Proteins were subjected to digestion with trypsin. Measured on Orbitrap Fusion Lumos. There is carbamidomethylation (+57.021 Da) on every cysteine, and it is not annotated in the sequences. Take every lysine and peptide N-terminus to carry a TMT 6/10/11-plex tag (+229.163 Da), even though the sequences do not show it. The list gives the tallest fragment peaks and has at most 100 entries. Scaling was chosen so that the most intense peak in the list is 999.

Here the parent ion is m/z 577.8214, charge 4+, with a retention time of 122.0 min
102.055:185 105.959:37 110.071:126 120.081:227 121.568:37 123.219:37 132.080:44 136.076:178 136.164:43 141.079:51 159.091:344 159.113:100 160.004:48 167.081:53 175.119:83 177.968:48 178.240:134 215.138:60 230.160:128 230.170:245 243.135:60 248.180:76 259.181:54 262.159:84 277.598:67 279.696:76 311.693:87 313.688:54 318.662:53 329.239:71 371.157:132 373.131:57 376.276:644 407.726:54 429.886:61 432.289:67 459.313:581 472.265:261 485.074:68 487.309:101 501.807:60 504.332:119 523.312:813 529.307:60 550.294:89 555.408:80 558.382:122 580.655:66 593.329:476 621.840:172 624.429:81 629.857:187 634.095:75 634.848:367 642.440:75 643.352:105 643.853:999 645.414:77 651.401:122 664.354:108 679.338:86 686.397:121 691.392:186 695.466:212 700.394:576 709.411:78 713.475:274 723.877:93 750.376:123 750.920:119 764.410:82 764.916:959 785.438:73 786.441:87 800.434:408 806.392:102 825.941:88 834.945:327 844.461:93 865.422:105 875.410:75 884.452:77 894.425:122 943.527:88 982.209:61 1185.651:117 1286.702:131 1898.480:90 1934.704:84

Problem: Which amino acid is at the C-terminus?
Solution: Lysine, i.e. K.

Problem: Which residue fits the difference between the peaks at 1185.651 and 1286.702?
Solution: The distance between the peaks is 101.051, which fits the residue mass of threonine (T), 101.048.

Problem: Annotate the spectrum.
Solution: y1+ at 376.28; y2+ at 523.31; y2++ at 262.16; y3++ at 311.69; y4+ at 709.41; b6+ at 943.53; b6++ at 472.27; b8+ at 1185.65; b8++ at 593.33; b9+ at 1286.70; b9++ at 643.85; b10++ at 700.39; b11++ at 764.92; b12++ at 800.43; y2-CH4SO+ at 459.31; y2-CH4SO++ at 230.16; y3-CH4SO+ at 558.38; y3-CH4SO++ at 279.70; y4-CH4SO+ at 645.41; b9-H2O++ at 634.85; b13-H2O++ at 834.95; int(TI) at 215.14; int(IE) at 243.14; imm. E at 102.06; tag ion at 230.17

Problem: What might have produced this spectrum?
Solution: TIRPMDIETIEASVM[Oxidation]K
Confidence: 99%

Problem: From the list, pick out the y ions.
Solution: y1, y2, y3 and y4.